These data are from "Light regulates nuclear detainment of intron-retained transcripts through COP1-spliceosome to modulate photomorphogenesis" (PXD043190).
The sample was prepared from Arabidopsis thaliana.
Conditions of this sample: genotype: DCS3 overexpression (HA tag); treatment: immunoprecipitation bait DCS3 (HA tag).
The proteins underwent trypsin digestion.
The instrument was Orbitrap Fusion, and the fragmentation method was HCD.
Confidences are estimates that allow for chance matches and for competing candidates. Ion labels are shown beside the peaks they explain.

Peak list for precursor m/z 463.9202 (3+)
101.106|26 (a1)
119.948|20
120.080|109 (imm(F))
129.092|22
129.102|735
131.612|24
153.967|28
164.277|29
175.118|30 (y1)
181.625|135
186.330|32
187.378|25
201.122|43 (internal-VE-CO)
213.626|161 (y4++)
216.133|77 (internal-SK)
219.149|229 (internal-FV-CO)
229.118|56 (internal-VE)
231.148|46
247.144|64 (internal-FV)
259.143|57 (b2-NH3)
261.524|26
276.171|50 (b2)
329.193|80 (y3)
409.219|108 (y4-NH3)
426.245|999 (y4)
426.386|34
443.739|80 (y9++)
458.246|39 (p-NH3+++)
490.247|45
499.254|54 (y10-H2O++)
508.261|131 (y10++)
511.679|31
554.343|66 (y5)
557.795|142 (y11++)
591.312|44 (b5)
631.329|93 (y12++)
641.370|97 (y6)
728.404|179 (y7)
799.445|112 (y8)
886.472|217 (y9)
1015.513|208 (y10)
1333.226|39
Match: KFVESASSKPGPR
Posterior probability: 0.99
Calculated mass: 1388.7412 Da | Explained intensity: 74% | Bond coverage: 11 of 12 | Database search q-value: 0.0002 | Protein's organism: Arabidopsis thaliana | Measured neutral mass: 1388.739 Da